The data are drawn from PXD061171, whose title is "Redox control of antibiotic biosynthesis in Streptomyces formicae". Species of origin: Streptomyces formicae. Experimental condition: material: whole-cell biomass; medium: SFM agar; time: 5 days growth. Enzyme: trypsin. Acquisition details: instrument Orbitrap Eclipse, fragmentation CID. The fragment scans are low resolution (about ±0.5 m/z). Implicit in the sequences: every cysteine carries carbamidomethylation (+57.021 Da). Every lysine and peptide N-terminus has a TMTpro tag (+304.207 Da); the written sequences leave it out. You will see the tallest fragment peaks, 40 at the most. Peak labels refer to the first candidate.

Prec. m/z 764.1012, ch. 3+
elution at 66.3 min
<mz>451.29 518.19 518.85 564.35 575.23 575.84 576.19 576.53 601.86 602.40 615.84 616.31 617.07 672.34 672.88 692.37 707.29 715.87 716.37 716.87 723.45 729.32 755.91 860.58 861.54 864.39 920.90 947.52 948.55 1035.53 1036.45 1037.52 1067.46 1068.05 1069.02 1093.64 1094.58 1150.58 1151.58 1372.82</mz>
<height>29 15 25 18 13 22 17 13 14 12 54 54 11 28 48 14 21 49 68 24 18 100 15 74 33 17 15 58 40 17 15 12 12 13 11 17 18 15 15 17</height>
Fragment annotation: 451.29 -> y1 +K, 564.35 -> y2 +I, 692.37 -> y4 +GA, 860.58 -> y6 +PA, 947.52 -> y7 +S, 1093.64 -> b8, 616.31 -> b9 2+ +H, 672.34 -> b10 2+ +I, 716.37 -> b11 2+ +S, 864.39 -> b15 2+, 920.90 -> b16 2+ +I, 861.54 -> y6 isotope, 948.55 -> y7 isotope
Peptide matches:
1) LGDSVTTDHISPAGAIK, 99%
Monoisotopic mass: 2289.2826 Da; Intensity explained: 43%; Cleavages seen: 7 of 16; Precursor neutral mass: 2289.282 Da; Order taken from the database: L1-D8, P12-A13, G14-A15